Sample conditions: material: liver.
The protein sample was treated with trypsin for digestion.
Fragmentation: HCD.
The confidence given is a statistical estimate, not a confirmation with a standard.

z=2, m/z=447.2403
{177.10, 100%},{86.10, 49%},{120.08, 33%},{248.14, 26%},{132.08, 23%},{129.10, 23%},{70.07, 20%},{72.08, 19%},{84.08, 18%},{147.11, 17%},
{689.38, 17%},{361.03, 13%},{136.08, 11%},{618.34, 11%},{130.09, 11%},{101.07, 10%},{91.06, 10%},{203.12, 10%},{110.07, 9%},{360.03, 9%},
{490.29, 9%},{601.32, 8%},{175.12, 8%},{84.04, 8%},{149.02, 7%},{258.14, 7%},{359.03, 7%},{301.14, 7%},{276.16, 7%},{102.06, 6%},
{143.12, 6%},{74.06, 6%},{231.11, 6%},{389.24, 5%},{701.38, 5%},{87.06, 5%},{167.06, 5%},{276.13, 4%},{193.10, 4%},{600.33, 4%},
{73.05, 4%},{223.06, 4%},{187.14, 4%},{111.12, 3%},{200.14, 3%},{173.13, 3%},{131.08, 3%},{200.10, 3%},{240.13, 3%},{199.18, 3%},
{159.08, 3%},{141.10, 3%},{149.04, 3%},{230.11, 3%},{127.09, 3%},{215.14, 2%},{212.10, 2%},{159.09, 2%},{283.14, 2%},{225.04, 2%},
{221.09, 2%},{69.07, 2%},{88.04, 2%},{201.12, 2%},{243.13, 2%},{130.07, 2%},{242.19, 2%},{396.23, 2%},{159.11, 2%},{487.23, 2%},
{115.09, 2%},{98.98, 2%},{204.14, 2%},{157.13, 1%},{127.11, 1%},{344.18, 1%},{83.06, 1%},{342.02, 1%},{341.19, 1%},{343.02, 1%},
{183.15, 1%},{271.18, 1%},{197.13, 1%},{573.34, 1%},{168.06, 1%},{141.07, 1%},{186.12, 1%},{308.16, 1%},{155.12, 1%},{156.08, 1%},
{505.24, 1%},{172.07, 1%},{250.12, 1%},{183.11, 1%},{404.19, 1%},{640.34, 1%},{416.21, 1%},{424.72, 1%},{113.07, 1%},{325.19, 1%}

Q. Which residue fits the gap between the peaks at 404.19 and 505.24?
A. The two peaks differ by 101.05; this matches threonine (T), residue mass 101.05.

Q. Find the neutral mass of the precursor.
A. In daltons, 892.466, from (m/z − 1.00728) × 2.

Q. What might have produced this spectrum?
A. (+57.02)-FAQTLEK
Conf.: 0.85

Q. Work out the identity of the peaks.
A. 177.10 a1 | 86.10 L/I immonium | 120.08 F immonium | 248.14 a2 | 129.10 y1-H2O | 84.08 K-NH3 immonium | 147.11 y1 | 689.38 y6 | 618.34 y5 | 130.09 y1-NH3 | 101.07 Q immonium | 490.29 y4 | 601.32 y5-NH3 | 84.04 E-H2O immonium | 258.14 y2-H2O | 276.16 y2 | 102.06 E immonium | 74.06 T immonium | 389.24 y3 | 276.13 b2 | 600.33 y5-H2O | 187.14 internal TL-CO | 200.10 internal AQ | 230.11 internal QT | 215.14 internal TL | 212.10 internal QT-H2O | 243.13 internal LE | 487.23 b4-H2O | 197.13 internal TL-H2O | 505.24 b4 | 404.19 b3

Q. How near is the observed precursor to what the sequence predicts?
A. The calculated value is m/z 447.2400, and the resulting error is +0.7 ppm.